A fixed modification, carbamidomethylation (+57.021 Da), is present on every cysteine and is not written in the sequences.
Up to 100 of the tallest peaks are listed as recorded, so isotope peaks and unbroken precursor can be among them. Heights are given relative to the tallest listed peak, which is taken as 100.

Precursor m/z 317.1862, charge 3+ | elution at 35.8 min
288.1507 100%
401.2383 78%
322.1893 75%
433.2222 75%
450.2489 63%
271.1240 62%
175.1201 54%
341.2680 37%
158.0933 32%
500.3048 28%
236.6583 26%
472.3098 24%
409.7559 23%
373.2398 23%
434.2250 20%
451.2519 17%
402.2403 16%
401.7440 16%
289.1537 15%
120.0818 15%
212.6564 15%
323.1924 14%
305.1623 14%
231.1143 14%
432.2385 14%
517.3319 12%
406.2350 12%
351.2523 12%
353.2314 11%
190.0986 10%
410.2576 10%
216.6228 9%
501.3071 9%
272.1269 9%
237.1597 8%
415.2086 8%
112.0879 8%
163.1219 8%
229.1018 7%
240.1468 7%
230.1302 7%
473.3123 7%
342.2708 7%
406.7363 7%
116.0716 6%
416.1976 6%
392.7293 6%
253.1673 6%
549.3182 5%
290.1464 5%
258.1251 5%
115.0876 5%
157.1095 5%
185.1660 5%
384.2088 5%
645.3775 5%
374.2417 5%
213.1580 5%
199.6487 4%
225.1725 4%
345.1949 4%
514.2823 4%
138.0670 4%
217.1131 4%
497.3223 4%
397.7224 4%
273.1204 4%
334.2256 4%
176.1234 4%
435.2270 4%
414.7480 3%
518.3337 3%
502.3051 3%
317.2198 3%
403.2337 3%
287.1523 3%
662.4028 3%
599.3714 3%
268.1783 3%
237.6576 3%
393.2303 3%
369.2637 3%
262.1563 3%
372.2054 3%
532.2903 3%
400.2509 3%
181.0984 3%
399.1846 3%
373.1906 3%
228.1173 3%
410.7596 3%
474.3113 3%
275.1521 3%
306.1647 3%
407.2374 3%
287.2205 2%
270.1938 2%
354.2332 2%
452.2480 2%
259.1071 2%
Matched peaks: 288.1507 = b2+; 401.2383 = b3+; 322.1893 = y2+; 433.2222 = y3-NH3+; 450.2489 = y3+; 271.1240 = b2-NH3+; 175.1201 = y1+; 158.0933 = y1-NH3+; 500.3048 = b4+; 472.3098 = a4+; 409.7559 = y6++; 373.2398 = a3+; 434.2250 = y3-NH3+ 13C; 451.2519 = y3+ 13C; 402.2403 = b3+ 13C; 289.1537 = b2+ 13C; 120.0818 = Imm-F; 323.1924 = y2+ 13C; 305.1623 = y2-NH3+; 432.2385 = y3-H2O+; 410.2576 = y6++ 13C; 501.3071 = b4+ 13C; 272.1269 = b2-NH3+ 13C; 112.0879 = Imm-R-NH3; 473.3123 = a4+ 13C; 549.3182 = y4+; 157.1095 = y1-H2O+; 384.2088 = b3-NH3+; 645.3775 = y5-NH3+; 374.2417 = a3+ 13C; 217.1131 = y3-NH3++; 497.3223 = int RLVQ; 176.1234 = y1+ 13C; 435.2270 = y3-NH3+ 13C2; 662.4028 = y5+; 369.2637 = int RLV; 532.2903 = y4-NH3+; 410.7596 = y6++ 13C2; 474.3113 = a4+ 13C2; 306.1647 = y2-NH3+ 13C; 270.1938 = int RL
Top candidate: MRLVQFR - confident
Elemental formula: C42H72N14O9S | Calculated monoisotopic mass: 948.5327 Da | Error: +4.2 ppm | Explained intensity: 69% | Backbone bonds with an ion: 6 of 6

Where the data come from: Sample source (organism): Homo sapiens. The technique used to fragment the peptides was HCD.